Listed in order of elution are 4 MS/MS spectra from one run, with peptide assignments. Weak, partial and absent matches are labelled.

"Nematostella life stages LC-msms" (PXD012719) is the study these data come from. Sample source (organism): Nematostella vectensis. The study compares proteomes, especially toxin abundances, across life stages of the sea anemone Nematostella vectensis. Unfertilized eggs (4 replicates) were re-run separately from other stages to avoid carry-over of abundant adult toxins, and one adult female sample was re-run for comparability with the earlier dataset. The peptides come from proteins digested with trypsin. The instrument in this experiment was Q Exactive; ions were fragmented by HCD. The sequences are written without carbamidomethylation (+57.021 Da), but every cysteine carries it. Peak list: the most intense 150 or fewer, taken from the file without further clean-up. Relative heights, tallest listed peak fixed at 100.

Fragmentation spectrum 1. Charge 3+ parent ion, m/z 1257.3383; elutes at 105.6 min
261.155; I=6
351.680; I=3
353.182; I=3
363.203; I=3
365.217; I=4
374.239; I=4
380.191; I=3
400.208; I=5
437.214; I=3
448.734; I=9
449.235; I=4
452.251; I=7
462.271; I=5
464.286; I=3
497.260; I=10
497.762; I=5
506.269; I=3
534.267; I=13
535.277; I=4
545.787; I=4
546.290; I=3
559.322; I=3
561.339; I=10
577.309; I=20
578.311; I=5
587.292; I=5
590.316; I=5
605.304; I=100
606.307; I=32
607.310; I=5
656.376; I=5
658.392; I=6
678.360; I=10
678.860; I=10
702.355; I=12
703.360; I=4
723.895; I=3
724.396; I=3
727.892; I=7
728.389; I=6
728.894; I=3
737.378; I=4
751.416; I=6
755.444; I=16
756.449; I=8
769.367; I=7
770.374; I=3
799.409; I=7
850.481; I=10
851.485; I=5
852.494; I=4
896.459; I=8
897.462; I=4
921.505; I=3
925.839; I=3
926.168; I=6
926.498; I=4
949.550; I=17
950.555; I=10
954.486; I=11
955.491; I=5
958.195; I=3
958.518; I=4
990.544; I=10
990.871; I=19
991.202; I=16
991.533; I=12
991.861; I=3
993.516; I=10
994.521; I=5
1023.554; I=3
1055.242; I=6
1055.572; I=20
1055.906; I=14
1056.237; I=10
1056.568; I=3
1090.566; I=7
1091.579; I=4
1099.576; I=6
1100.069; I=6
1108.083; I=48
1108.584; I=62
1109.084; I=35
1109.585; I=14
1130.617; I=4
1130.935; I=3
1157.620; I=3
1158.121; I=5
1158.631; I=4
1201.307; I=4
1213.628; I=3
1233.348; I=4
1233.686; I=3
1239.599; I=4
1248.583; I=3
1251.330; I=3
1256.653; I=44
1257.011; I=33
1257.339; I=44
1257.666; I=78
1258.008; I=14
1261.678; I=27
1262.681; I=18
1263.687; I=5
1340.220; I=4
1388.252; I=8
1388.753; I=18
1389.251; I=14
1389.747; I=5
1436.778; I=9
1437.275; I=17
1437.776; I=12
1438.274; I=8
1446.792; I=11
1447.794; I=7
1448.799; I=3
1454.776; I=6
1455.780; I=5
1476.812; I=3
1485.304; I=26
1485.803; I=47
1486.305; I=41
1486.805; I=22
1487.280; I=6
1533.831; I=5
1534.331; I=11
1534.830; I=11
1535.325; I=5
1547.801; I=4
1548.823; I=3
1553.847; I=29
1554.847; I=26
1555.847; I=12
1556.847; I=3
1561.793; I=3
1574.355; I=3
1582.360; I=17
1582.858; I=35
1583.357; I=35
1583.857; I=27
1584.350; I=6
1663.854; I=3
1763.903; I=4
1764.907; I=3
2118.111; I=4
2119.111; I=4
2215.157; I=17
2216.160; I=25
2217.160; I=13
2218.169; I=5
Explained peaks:
y2 +NK 261.16
y3 +I 374.24
y5 +SE 590.32
y6 +F 737.38
y8 +AL 921.51
y12 1261.68
y14 +GK 1446.79
y14++ 723.90
y17 +TTD 1763.90
y21 2118.11
y22 +P 2215.16
y22++ 1108.08
y23++ +V 1157.62
y28++ 1388.25
y29++ +P 1436.78
y30++ +P 1485.30
y31++ +P 1533.83
y32++ +P 1582.36
b5 380.19
b7 +PG 534.27
b8 +A 605.30
b9 +P 702.36
b10 +P 799.41
b11 +P 896.46
b12 +P 993.52
b13 +P 1090.57
b17 1454.78
b18 +V 1553.85
b31++ 1388.75
y8-H2O++ 452.25
y19-H2O++ 958.52
y22-NH3++ 1099.58
b8-H2O 587.29
a7 506.27
a8 577.31
internal-PPSA 353.18
internal-APPP 363.20
internal-PPAV 365.22
internal-PGGPGA 437.21
internal-PPPAV 462.27
internal-PPAVV 464.29
internal-PPPPAV 559.32
internal-PPPAVV 561.34
a8 iso1 578.31
b8 iso1 606.31
b8 iso2 607.31
b9 iso1 703.36
y14++ iso1 724.40
b11 iso1 897.46
b12 iso1 994.52
y22-NH3++ iso1 1100.07
y22++ iso1 1108.58
y22++ iso2 1109.08
y22++ iso3 1109.59
y23++ iso1 1158.12
y23++ iso2 1158.63
y12 iso1 1262.68
y12 iso2 1263.69
b31++ iso1 1389.25
b31++ iso2 1389.75
y29++ iso1 1437.28
y29++ iso2 1437.78
y29++ iso3 1438.27
y14 iso1 1447.79
y14 iso2 1448.80
b17 iso1 1455.78
y30++ iso1 1485.80
y30++ iso2 1486.31
y30++ iso3 1486.81
y31++ iso1 1534.33
y31++ iso2 1534.83
y31++ iso3 1535.33
b18 iso1 1554.85
b18 iso2 1555.85
b18 iso3 1556.85
y32++ iso1 1582.86
y32++ iso2 1583.36
y32++ iso3 1583.86
y17 iso1 1764.91
y21 iso1 2119.11
y22 iso1 2216.16
y22 iso2 2217.16
y22 iso3 2218.17
Shortlist:
1. PAPGGPGAPPPPPPPAVVPPSAVTTDGKPATAALFSEINK via the M+2 peak: more likely than not, 70%
2. APPGGPGAPPPPPPPAVVPPSAVTTDGKPATAALFSEINK via the M+2 peak: less likely, 5%
3. anything else: less likely, 25%

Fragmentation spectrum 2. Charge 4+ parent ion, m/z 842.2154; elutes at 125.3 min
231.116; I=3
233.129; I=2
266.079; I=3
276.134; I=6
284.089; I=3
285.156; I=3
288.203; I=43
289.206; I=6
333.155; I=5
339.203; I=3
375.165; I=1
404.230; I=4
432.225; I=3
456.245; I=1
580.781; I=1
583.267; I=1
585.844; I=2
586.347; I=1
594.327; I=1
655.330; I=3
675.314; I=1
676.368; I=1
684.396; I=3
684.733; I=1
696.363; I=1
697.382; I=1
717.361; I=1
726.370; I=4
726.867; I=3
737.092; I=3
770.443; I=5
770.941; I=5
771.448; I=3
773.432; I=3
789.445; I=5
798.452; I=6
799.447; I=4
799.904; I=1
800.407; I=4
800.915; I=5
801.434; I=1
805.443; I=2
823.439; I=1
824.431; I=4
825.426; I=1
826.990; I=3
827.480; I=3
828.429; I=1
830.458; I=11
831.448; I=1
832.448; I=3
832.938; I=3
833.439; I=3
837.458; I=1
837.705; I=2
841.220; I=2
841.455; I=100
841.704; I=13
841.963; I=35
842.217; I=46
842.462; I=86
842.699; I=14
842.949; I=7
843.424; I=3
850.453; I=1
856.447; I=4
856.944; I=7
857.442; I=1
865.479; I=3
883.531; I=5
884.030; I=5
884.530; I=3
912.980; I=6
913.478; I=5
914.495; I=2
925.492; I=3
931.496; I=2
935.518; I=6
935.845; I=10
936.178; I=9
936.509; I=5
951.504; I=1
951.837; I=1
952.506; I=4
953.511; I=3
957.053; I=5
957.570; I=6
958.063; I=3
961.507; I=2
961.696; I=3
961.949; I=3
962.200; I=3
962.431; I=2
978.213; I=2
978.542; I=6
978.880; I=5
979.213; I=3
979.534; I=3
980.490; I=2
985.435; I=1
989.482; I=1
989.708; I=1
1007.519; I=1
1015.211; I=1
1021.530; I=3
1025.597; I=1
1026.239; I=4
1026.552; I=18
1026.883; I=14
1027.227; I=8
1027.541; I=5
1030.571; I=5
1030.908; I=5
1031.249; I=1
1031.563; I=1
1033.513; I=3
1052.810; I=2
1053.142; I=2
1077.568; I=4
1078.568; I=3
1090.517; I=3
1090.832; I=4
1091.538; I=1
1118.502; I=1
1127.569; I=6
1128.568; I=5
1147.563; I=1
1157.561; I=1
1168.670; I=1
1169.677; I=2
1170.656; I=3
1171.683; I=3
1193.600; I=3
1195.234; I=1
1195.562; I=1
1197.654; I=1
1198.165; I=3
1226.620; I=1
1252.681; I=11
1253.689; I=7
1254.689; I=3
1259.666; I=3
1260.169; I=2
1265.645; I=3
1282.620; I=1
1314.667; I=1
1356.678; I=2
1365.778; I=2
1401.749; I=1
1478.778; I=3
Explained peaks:
y2 +IR 288.20
y12++ 770.44
y13++ +I 826.99
y14++ +L 883.53
y15++ +F 957.05
y16++ +H 1025.60
y20++ 1197.65
y24+++ 935.52
y25+++ +K 978.21
b2 +FQ 276.13
b3 +G 333.16
b4 +V 432.23
b10 1027.54
b13 +EGT 1314.67
b14++ +H 726.37
b15++ +F 799.90
b16++ +L 856.45
b17++ +I 912.98
b18++ +P 961.51
b14-H2O++ 717.36
b18-H2O++ 952.51
a4 404.23
precursor-NH3++++ 837.46
internal-QGV 285.16
y2 iso1 289.21
b14++ iso1 726.87
y12++ iso1 770.94
y12++ iso2 771.45
b15++ iso1 800.41
b15++ iso2 800.92
precursor-NH3++++ iso1 837.71
b16++ iso1 856.94
b16++ iso2 857.44
y14++ iso1 884.03
y14++ iso2 884.53
b17++ iso1 913.48
y24+++ iso1 935.85
y24+++ iso2 936.18
y24+++ iso3 936.51
y25+++ iso1 978.54
y25+++ iso2 978.88
y25+++ iso3 979.21
y20++ iso1 1198.17
Shortlist:
1. FQGVKPDVVGEGTHFLIPWVQRPIIFDIR via the M+2 peak: highly likely, 90%

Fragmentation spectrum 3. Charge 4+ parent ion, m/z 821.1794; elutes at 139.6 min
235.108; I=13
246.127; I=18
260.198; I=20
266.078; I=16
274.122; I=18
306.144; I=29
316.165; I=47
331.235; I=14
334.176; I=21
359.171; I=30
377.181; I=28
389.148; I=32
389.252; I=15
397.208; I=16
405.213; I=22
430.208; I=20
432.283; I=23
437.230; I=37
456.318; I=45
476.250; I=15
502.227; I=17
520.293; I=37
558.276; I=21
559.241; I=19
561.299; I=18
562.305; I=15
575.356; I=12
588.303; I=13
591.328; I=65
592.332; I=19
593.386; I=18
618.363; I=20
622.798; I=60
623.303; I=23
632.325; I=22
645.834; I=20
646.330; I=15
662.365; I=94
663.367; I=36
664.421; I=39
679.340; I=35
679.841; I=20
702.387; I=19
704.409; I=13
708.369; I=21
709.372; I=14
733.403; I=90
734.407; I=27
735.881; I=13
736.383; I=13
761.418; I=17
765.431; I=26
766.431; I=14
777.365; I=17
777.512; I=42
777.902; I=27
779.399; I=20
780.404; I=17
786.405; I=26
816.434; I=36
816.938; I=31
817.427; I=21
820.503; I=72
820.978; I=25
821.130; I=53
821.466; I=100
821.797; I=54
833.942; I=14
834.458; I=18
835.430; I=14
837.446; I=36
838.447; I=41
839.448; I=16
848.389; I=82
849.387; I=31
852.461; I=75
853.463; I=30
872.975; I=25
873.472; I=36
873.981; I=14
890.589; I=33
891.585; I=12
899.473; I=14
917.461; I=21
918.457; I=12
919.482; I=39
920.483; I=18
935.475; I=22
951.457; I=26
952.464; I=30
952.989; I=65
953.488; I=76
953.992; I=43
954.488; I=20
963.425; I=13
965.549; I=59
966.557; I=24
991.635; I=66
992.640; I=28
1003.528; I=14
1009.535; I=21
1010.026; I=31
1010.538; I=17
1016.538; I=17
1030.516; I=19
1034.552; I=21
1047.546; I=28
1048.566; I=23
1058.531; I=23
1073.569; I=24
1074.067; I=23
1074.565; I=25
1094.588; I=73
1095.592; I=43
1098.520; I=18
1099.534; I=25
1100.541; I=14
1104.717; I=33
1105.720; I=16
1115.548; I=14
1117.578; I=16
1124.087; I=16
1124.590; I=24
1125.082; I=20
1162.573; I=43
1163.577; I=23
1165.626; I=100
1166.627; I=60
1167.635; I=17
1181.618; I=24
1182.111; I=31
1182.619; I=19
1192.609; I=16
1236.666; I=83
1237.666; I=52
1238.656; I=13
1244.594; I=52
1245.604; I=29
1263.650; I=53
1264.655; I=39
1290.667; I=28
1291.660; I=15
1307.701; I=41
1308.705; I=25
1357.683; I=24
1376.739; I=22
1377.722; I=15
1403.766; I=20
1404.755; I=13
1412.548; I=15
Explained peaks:
y3 +TLR 389.25
y4 +M 520.29
y5 +A 591.33
y6 +A 662.37
y7 +A 733.40
y8 +W 919.48
y9 +Q 1047.55
y10 +D 1162.57
y11 +K 1290.67
y11++ 645.83
y12 +L 1403.77
y12++ 702.39
y14++ +DI 816.43
y15++ +L 872.98
y16++ +C 952.99
y17++ +I 1009.54
y19++ +GA 1073.57
y20++ +T 1124.09
b3 +IWH 437.23
b6 +PNI 761.42
b8 +SS 935.48
b9 +V 1034.55
b11 +TG 1192.61
b12 +A 1263.65
b12++ 632.33
b13 +I 1376.74
b20++ 1117.58
b21++ +Q 1181.62
y9-NH3 1030.52
b8-H2O 917.46
b9-H2O 1016.54
b11-NH3++ 588.30
internal-AAM 274.12
internal-CLD 389.15
y5 iso1 592.33
y11++ iso1 646.33
y6 iso1 663.37
y7 iso1 734.41
y14++ iso1 816.94
y15++ iso1 873.47
y15++ iso2 873.98
b8-H2O iso1 918.46
y8 iso1 920.48
y16++ iso1 953.49
y16++ iso2 953.99
y16++ iso3 954.49
y19++ iso1 1074.07
y19++ iso2 1074.57
y20++ iso1 1124.59
y20++ iso2 1125.08
y10 iso1 1163.58
b21++ iso1 1182.11
b21++ iso2 1182.62
b12 iso1 1264.66
y11 iso1 1291.66
Shortlist:
1. IWHPNISSVTGAICLDILKDQWAAAMTLR via the M+1 peak: almost certain, 99%

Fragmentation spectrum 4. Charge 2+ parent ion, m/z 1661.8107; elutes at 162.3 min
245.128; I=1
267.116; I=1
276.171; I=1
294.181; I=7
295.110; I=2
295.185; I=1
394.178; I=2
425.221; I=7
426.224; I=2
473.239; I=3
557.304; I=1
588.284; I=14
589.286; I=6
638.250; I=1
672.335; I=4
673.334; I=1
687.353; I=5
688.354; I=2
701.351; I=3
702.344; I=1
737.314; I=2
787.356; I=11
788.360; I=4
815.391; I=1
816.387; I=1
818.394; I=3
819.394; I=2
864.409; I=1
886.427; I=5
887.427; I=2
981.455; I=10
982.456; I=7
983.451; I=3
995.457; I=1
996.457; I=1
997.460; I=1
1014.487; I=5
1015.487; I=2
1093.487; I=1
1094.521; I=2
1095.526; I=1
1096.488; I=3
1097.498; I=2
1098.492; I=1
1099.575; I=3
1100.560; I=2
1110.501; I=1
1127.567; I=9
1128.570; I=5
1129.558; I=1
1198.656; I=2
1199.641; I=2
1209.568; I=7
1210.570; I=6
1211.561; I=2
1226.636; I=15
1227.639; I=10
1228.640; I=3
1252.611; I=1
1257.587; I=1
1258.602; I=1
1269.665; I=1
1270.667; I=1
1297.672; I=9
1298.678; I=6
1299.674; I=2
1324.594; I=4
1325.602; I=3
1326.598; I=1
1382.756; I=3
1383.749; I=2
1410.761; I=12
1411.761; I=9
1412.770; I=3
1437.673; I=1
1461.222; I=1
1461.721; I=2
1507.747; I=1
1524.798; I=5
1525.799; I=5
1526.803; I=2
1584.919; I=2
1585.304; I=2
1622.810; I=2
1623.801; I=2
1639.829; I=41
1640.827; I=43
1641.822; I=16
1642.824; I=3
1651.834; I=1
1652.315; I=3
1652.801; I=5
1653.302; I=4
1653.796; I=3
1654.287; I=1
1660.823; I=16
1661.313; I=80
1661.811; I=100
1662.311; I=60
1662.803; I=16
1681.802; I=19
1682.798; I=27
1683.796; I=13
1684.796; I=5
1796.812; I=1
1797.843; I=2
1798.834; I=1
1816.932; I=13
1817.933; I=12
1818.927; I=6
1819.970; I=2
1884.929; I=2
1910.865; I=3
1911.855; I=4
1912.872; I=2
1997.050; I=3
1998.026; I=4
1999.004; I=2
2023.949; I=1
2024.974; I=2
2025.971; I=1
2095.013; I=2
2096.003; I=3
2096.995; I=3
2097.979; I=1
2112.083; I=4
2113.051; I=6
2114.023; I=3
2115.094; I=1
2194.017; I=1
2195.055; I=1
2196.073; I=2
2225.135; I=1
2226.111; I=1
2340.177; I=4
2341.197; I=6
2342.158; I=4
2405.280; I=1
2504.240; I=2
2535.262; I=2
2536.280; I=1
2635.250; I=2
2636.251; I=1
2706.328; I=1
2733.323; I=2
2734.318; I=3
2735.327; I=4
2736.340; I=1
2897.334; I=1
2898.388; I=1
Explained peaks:
y2 +FK 294.18
y3 +M 425.22
y4 +Y 588.28
y5 +V 687.35
y6 +M 818.39
y7 +Y 981.46
y8 +D 1096.49
y9 +L 1209.57
y10 +D 1324.59
y11 +I 1437.67
y13 +PF 1681.80
y14 +D 1796.81
y15 +N 1910.87
y16 +I 2023.95
b5 557.30
b6 +D 672.34
b7 +D 787.36
b8 +V 886.43
b9 +Q 1014.49
b10 +I 1127.57
b11 +V 1226.64
b12 +A 1297.67
b13 +I 1410.76
b14 +N 1524.80
b15 +D 1639.83
b18 +PFI 1997.05
b20 +DL 2225.14
b21 +D 2340.18
b24 +YMV 2733.32
y2-H2O 276.17
b15-NH3 1622.81
a10 1099.58
a13 1382.76
precursor-NH3++ 1652.32
precursor++ 1660.82
internal-PF 245.13
internal-YM-CO 267.12
internal-YM 295.11
internal-YMV 394.18
internal-DPFI 473.24
internal-PFIDLD 701.35
y2 iso1 295.19
y3 iso1 426.22
y4 iso1 589.29
b6 iso1 673.33
y5 iso1 688.35
b7 iso1 788.36
y6 iso1 819.39
b8 iso1 887.43
y7 iso1 982.46
y7 iso2 983.45
b9 iso1 1015.49
y8 iso1 1097.50
y8 iso2 1098.49
b10 iso1 1128.57
y9 iso1 1210.57
b11 iso1 1227.64
b11 iso2 1228.64
b12 iso1 1298.68
b12 iso2 1299.67
y10 iso1 1325.60
y10 iso2 1326.60
a13 iso1 1383.75
b13 iso1 1411.76
b13 iso2 1412.77
b14 iso1 1525.80
b14 iso2 1526.80
b15-NH3 iso1 1623.80
b15 iso1 1640.83
b15 iso2 1641.82
b15 iso3 1642.82
precursor++ iso1 1661.31
precursor++ iso2 1661.81
precursor++ iso3 1662.31
y13 iso1 1682.80
y13 iso2 1683.80
y13 iso3 1684.80
y15 iso1 1911.86
y15 iso2 1912.87
b21 iso1 2341.20
b24 iso1 2734.32
b24 iso2 2735.33
b24 iso3 2736.34
Shortlist:
1. ASLERDDVQIVAINDPFIDLDYMVYMFK via the M+2 peak: about even, 55%
2. ASLERDDVQIVAIN(+0.98)DPFIDLDYMVYMFK via the M+1 peak: about even, 40%